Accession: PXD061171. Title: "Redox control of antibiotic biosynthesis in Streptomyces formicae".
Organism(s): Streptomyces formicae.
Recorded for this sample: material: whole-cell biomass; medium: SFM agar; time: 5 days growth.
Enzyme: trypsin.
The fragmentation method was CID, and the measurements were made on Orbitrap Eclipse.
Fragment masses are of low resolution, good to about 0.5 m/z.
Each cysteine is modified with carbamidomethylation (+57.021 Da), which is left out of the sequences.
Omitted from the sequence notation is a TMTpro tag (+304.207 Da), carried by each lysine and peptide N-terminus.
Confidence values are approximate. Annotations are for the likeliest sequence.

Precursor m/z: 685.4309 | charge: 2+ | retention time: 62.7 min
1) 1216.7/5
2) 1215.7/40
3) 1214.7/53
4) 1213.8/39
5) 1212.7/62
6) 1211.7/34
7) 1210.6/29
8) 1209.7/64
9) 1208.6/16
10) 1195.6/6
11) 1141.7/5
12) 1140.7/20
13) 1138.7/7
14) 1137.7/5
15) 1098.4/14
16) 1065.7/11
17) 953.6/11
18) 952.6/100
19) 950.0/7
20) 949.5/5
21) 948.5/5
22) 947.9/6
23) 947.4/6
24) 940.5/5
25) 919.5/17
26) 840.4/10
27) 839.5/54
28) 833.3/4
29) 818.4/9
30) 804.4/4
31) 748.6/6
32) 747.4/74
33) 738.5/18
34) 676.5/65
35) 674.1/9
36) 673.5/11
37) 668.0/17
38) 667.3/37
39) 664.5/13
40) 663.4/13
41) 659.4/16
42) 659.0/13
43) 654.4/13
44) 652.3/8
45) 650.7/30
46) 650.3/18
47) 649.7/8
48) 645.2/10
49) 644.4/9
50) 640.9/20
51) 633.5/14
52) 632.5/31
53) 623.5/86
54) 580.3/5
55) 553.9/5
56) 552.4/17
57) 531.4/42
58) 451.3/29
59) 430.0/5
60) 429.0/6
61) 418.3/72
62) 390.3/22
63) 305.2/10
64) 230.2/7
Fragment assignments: 451.3 y1, 552.4 y2, 623.5 y3, 738.5 y4, 839.5 y5, 952.6 y6, 418.3 b1, 531.4 b2, 632.5 b3, 747.4 b4, 818.4 b5, 919.5 b6, 390.3 a1, 676.5 p-H2O²⁺, 633.5 b3 isotope, 748.6 b4 isotope, 840.4 y5 isotope, 953.6 y6 isotope
Putative IDs: {"IITDATK": "confident, 99%"}
Molecular formula: C49[13C]14H110N10[15N]4O18; Calculated mass: 1368.8474 Da; Backbone bonds with an ion: 6 of 6; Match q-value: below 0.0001; From protein: Ketol-acid reductoisomerase (NADP(+)) (ilvC, A0A291QG73); Protein's organism: Streptomyces formicae; Measured neutral mass: 1368.847 Da; Order taken from the database: none